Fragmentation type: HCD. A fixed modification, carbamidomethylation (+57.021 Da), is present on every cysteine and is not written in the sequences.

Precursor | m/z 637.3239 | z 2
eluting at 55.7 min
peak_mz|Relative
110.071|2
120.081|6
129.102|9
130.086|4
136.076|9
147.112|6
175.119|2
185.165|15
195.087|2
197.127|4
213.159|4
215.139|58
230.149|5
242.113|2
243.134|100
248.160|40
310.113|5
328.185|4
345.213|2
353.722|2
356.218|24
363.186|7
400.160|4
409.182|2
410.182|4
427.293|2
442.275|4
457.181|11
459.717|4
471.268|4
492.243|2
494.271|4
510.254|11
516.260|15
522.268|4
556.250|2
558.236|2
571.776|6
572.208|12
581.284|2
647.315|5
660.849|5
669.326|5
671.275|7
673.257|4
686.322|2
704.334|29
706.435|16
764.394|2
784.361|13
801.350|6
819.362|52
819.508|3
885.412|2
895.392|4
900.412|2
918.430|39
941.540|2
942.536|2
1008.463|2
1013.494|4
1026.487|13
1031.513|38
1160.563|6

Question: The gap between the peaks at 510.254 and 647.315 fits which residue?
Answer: The gap amounts to 137.061; the matching residue is histidine (H) at residue mass 137.059.

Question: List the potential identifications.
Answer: LELVDGHFDTK
ID confidence: very high, 99%

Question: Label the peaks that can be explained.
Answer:
147.112 → y1+
248.160 → y2+
363.186 → y3+
510.254 → y4+
647.315 → y5+
704.334 → y6+
819.362 → y7+
410.182 → y7++
918.430 → y8+
459.717 → y8++
1031.513 → y9+
516.260 → y9++
1160.563 → y10+
243.134 → b2+
356.218 → b3+
764.394 → b7+
1026.487 → b9+
129.102 → y1-H2O+
130.086 → y1-NH3+
230.149 → y2-H2O+
492.243 → y4-H2O+
686.322 → y6-H2O+
801.350 → y7-H2O+
900.412 → y8-H2O+
1013.494 → y9-H2O+
571.776 → y10-H2O++
215.139 → a2+
185.165 → internal-LV-CO
195.087 → internal-GH
213.159 → internal-LV
310.113 → internal-DGH
328.185 → internal-LVD
400.160 → internal-HFD
409.182 → internal-VDGH
457.181 → internal-DGHF
110.071 → Imm-H
120.081 → Imm-F

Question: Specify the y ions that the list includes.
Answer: y1, y2, y3, y4, y5, y6, y7, y8, y9 and y10.

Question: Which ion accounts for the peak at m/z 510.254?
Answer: m/z 510.254 is assigned as y4+, that is, the last 4 residues (FDTK), charge 1+.

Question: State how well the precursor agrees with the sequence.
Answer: The error is -1.4 ppm, given a calculated m/z of 637.3248.